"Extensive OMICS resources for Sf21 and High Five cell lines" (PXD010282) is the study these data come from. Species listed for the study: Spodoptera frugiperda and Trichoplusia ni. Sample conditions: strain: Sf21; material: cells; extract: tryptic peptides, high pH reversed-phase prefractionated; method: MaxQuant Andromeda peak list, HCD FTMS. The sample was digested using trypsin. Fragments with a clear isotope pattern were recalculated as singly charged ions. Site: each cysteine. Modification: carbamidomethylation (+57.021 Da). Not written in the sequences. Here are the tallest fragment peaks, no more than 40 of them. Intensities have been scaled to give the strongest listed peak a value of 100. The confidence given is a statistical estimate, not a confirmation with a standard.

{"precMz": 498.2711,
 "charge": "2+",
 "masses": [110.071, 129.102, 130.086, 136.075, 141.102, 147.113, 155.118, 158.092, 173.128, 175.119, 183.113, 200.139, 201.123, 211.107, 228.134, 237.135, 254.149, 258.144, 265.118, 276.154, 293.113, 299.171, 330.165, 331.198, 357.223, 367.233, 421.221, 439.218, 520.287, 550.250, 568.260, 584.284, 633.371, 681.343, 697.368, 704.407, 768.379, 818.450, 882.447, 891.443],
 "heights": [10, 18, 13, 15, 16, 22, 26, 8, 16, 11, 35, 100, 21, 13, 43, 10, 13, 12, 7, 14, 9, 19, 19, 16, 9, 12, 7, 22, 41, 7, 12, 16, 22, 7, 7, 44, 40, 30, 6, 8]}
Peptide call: INALYVM[+15.9949]R
Match confidence: 99%
PTMs: oxidation on M7
Molecular formula: C44H74N12O12S
Monoisotopic mass: 994.5270 Da
Bonds covered: 6 of 7
Precursor neutral mass: 994.528 Da
Order not fixed by the main ion series: V6-M7
Ion assignments: 175.12 -> y1 +R, 421.22 -> y3 +VM[+15.9949], 584.28 -> y4 +Y, 697.37 -> y5 +L, 882.45 -> y7 +NA, 228.13 -> b2 +IN, 299.17 -> b3 +A, 158.09 -> y1-NH3, 357.22 -> y3-CH4SO, 520.29 -> y4-CH4SO, 633.37 -> y5-CH4SO, 704.41 -> y6-CH4SO, 818.45 -> y7-CH4SO, 211.11 -> b2-NH3, 200.14 -> a2, 136.08 -> Imm-Y